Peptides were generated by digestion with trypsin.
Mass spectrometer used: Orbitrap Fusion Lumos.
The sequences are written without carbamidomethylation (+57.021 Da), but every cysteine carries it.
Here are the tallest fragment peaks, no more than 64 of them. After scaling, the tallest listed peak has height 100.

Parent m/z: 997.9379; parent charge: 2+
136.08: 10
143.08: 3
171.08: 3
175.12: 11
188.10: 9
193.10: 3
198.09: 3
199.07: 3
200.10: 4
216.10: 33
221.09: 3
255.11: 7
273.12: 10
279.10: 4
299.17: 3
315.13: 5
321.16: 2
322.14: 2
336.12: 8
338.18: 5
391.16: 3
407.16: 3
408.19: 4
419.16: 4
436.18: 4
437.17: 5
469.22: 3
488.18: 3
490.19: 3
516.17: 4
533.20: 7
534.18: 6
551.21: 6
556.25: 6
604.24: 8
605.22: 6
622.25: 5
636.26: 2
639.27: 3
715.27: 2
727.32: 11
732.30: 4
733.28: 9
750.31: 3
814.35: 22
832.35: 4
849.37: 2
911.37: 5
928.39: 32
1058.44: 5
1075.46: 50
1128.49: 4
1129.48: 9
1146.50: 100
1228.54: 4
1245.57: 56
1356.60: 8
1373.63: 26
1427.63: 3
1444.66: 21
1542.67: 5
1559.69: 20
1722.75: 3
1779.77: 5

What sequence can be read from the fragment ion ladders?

Precursor m/z = 997.9379, charge = 2+, neutral mass = 1993.861 Da.

From a start of water plus a proton (19.018), the y ions read from the C-terminal end:
y1 175.12: +156.10 = R
y2 338.18: +163.06 = Y
y3 469.22: +131.04 = M
y4 556.25: +87.03 = S
y6 727.32: +171.07 = possibly G + N
y7 814.35: +87.03 = S
y8 928.39: +114.04 = N
y9 1075.46: +147.07 = F
y10 1146.50: +71.04 = A
y11 1245.57: +99.07 = V
y12 1373.63: +128.06 = Q
y13 1444.66: +71.03 = A
y14 1559.69: +115.03 = D
y15 1722.75: +163.06 = Y
y16 1779.77: +57.02 = G
Interval from the last y ion to the full peptide (MH+): 215.10 = possibly N + T, or Q + S

The b ladder begins at 1.007 (a proton) and is read from the N-terminus:
b2 216.10: +215.09 = possibly N + T, or Q + S
b3 273.12: +57.02 = G
b4 436.18: +163.06 = Y
b5 551.21: +115.03 = D
b6 622.25: +71.04 = A
b7 750.31: +128.06 = Q
b8 849.37: +99.06 = V

Result: [215.09 Da]GYDAQVAFNS[171.07 Da]SMYR, incomplete where a mass is shown.

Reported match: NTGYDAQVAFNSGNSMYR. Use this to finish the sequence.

Gap 215.09 -> NT (215.091)
Gap 171.07 -> GN (171.064)
The peptide's calculated mass is 1993.859 Da.

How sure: very high, 99%
Assigned peaks: 136.08 Imm-Y, 175.12 y1, 188.10 a2, 193.10 int GY-28, 198.09 b2-18, 199.07 b2-17, 200.10 int AQ, 216.10 b2, 221.09 int GY, 255.11 b3-18, 273.12 b3, 279.10 int YD, 299.17 int AQV, 315.13 int DAQ, 321.16 y2-17, 322.14 int TGY, 336.12 int GYD, 338.18 y2, 407.16 int GYDA, 408.19 a4, 419.16 b4-17, 436.18 b4, 437.17 int TGYD, 469.22 y3, 533.20 b5-18, 534.18 b5-17, 551.21 b5, 556.25 y4, 604.24 b6-18, 605.22 b6-17, 622.25 b6, 727.32 y6, 732.30 b7-18, 733.28 b7-17, 750.31 b7, 814.35 y7, 832.35 b8-17, 849.37 b8, 911.37 y8-17, 928.39 y8, 1058.44 y9-17, 1075.46 y9, 1128.49 y10-18, 1129.48 y10-17, 1146.50 y10, 1228.54 y11-17, 1245.57 y11, 1356.60 y12-17, 1373.63 y12, 1427.63 y13-17, 1444.66 y13, 1542.67 y14-17, 1559.69 y14, 1722.75 y15, 1779.77 y16